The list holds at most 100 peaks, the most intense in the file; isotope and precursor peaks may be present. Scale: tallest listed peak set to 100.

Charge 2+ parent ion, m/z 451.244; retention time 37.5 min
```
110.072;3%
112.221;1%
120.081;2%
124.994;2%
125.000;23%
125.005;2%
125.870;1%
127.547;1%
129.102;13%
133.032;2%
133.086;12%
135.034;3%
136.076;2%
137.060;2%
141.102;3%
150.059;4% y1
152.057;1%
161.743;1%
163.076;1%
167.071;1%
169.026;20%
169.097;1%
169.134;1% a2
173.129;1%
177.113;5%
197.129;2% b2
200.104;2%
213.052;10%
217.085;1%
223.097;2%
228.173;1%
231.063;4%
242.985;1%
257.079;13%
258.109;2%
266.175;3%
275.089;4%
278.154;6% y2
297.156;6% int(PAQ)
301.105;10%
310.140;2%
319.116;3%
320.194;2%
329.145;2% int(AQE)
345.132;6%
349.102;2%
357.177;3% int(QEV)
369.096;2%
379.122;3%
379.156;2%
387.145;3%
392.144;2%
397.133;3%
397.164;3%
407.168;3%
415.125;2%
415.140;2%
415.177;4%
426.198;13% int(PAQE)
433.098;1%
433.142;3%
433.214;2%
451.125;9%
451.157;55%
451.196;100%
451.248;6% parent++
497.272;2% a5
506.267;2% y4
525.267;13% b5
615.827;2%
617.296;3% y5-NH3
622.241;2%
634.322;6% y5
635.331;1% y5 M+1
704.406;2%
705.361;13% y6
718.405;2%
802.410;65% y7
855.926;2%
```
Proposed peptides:
1) VPAQEVKM (high)
PTMs: none | Bonds covered: 7 of 7 | Protein: Nuclear receptor coactivator 6 (NCOA6, Q14686) | Position in protein: 1444-1451 | Observed mass: 900.473 Da | Stretches of unproven order: none

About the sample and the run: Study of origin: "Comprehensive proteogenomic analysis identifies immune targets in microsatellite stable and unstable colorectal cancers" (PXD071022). Organism: Homo sapiens. Recorded for this sample: material: primary tumor tissue (rectum); clinical group: rectum adenocarcinoma; extract: HLA class I peptides (W6/32 immunoprecipitation). Note that the peptides were measured with no protease digestion. The experiment used Orbitrap Ascend as its mass spectrometer.